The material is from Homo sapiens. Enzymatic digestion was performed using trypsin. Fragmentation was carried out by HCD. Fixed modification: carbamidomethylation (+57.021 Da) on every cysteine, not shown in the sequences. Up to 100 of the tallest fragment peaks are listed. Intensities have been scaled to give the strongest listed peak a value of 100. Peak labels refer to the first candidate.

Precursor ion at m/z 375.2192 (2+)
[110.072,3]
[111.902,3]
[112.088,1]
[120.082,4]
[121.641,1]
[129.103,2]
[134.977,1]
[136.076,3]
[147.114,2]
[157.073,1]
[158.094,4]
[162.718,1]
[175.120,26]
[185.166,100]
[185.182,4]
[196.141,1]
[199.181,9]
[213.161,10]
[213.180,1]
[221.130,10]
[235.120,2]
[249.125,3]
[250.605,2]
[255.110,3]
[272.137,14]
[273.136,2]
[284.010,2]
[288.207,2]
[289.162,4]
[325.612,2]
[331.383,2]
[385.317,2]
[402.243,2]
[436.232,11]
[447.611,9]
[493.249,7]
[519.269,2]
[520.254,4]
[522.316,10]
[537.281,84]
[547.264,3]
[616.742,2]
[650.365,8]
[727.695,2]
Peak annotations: 175.120: y1 +R, 289.162: y2 +N, 436.232: y3 +F, 537.281: y4 +T, 650.365: y5 +I, 213.161: b2 +VI, 158.094: y1-NH3, 272.137: y2-NH3, 519.269: y4-H2O, 520.254: y4-NH3, 185.166: a2, 221.130: internal TF-CO, 249.125: internal TF, 112.088: imm(R-NH3), 120.082: imm(F)
Top candidate: VITFNR
Probability correct: 99%
Competing matches: none close
PTMs: none; Formula: C34H56N10O9; Calculated monoisotopic mass: 748.4232 Da; Intensity explained: 77%; Cleavages seen: 5 of 5; Protein match: Hypoxia up-regulated protein 1 (HYOU1, Q9Y4L1); Protein positions: 481-486